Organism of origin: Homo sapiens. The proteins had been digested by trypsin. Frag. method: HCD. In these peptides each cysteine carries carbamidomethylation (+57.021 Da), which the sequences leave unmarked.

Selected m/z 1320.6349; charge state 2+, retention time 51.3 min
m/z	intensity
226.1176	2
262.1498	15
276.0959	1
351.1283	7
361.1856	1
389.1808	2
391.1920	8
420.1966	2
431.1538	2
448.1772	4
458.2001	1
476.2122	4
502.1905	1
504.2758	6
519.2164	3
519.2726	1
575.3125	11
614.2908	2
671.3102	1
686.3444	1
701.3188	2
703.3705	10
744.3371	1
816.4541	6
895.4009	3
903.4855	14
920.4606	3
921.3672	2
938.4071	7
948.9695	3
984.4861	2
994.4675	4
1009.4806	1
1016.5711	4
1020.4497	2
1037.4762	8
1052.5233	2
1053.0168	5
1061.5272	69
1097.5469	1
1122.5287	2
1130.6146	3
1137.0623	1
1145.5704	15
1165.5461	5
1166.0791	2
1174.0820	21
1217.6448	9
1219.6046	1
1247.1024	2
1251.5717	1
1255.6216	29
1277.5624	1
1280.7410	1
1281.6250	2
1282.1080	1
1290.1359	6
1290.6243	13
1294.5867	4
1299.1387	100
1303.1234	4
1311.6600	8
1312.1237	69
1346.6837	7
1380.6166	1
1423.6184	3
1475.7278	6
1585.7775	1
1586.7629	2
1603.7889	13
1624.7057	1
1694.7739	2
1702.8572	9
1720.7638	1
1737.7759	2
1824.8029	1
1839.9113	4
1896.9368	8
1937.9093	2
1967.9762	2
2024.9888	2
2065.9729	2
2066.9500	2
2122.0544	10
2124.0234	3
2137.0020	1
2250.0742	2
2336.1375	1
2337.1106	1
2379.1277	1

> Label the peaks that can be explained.
262.1498 = y2 +SR, 391.1920 = y3 +E, 504.2758 = y4 +L, 575.3125 = y5 +A, 703.3705 = y6 +Q, 816.4541 = y7 +L, 903.4855 = y8 +S, 1016.5711 = y9 +L, 1130.6146 = y10 +N, 1217.6448 = y11 +S, 1346.6837 = y12 +E, 1475.7278 = y13 +E, 1603.7889 = y14 +Q, 1702.8572 = y15 +V, 1839.9113 = y16 +H, 920.4606 = y16^2, 1896.9368 = y17 +G, 948.9695 = y17^2, 1967.9762 = y18 +A, 984.4861 = y18^2, 2024.9888 = y19 +G, 2122.0544 = y20 +P, 1061.5272 = y20^2, 1145.5704 = y22^2 +PA, 1174.0820 = y23^2 +G, 1255.6216 = y24^2 +Y, 351.1283 = b3 +[+43.0058]-SYG, 448.1772 = b4 +P, 519.2164 = b5 +A, 938.4071 = b10, 1037.4762 = b11 +V, 1294.5867 = b13 +QE, 1423.6184 = b14 +E, 1624.7057 = b16 +SN, 1737.7759 = b17 +L, 1824.8029 = b18 +S, 2137.0020 = b21 +LQA, 2250.0742 = b22 +L, 2379.1277 = b23 +E, 686.3444 = y6-NH3, 1585.7775 = y14-H2O, 1586.7629 = y14-NH3, 1052.5233 = y20-H2O^2, 1053.0168 = y20-NH3^2, 1137.0623 = y22-NH3^2, 1247.1024 = y24-NH3^2, 276.0959 = b2-H2O, 1720.7638 = b17-NH3, 1009.4806 = a11, 1312.1237 = precursor-NH3^2, 226.1176 = int. GPA, 389.1808 = int. YGPA, 420.1966 = int. PGAGH

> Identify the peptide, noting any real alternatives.
[+43.0058]-SYGPAPGAGHVQEESNLSLQALESR (confidence 99%)